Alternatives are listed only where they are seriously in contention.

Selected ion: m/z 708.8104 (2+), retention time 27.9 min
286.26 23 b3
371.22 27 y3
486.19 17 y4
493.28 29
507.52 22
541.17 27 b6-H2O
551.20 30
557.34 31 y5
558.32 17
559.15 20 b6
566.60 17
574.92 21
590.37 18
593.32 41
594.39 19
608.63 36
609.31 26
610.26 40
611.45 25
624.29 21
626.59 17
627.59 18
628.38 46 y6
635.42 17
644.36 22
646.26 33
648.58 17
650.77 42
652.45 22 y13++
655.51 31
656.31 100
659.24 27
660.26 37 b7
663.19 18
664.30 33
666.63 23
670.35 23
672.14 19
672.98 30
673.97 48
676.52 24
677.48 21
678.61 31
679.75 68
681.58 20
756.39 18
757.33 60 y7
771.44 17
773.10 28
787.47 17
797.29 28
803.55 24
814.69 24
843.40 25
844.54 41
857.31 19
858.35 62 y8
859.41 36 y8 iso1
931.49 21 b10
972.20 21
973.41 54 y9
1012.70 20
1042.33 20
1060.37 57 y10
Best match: LGDASDTEAADGER[Label:13C(6)15N(4)]
P(correct): 0.99
Alternative assignments: nothing close
Modified residues: a heavy SILAC label on R14
Chemical formula: C48[13C]6H87N13[15N]4O27
Monoisotopic mass: 1415.6040 Da
Bonds covered: 10 of 13
Species: Homo sapiens
Precursor neutral mass: 1415.606 Da

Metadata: Material from Homo sapiens was analysed. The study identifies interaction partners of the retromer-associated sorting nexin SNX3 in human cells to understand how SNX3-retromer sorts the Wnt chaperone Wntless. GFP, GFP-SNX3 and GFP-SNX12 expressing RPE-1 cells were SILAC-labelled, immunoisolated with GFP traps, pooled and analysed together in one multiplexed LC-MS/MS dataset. The sample: strain: RPE-1; material: cell lysate; extract: GFP nanotrap immunoprecipitation; silac channels: GFP (light), GFP-SNX3 (medium), GFP-SNX12 (heavy). For digestion, trypsin was used. Run on LTQ Orbitrap Velos, fragmented with CID. Expect fragment mass errors of up to 0.5 m/z.